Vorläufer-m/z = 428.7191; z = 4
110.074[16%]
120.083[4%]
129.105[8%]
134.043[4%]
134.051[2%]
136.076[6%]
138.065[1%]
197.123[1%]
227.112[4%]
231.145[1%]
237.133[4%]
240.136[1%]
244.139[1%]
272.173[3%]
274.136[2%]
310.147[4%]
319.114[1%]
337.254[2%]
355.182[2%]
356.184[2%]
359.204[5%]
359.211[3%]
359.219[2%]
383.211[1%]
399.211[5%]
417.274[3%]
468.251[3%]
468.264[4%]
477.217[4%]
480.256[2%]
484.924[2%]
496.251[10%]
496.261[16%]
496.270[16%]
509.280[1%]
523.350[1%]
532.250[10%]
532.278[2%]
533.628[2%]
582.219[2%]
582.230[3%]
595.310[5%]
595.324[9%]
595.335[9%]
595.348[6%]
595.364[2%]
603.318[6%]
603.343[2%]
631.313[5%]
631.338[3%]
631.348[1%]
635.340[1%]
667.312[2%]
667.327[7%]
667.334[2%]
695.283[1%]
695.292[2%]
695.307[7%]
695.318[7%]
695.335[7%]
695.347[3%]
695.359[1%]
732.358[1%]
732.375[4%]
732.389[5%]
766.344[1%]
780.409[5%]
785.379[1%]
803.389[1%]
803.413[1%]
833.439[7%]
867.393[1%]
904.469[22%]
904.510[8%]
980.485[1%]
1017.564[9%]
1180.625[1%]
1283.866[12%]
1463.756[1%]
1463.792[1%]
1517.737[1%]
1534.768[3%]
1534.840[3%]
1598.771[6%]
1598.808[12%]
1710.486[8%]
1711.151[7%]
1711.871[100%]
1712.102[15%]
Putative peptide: LM(+15.99)RDYLATHVHSRP
Assignment confidence: firm, 99%
Modified residues: oxidation on M2
Formula: C74H118N24O21S
Precursor mass error: -8.8 ppm
Explained intensity: 51%
Species: Homo sapiens
Observed mass: 1710.847 Da
Peak assignments: 110.074 Imm-H, 136.076 Imm-Y, 272.173 y2, 310.147 int. ATH, 359.204 y3, 399.211 b3-H2O, 468.251 b4-CH4SO, 496.261 y4, 509.280 y9²⁺, 532.250 b4, 582.230 int. M(+15.99)RDY, 595.335 y5, 631.313 b5-CH4SO, 667.327 a5, 695.318 b5, 732.389 y6, 833.439 y7, 904.469 y8, 980.485 b8, 1017.564 y9, 1180.625 y10, 1534.768 y13-CH4SO, 1598.771 y13, 1711.871 prec

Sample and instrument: The sample was obtained from Homo sapiens. Sample details: run type: fraction series; strain: IHW09072; material: HLA-homozygous B lymphoblastoid cells; medium: RPMI with 15% fetal bovine serum and sodium pyruvate; extract: HLA-DQ-bound peptides (SPVL3 antibody affinity eluate); fraction: RP-HPLC fraction 19. These are peptides measured without any protease digest. Measurements were performed with TripleTOF 5600 as the instrument.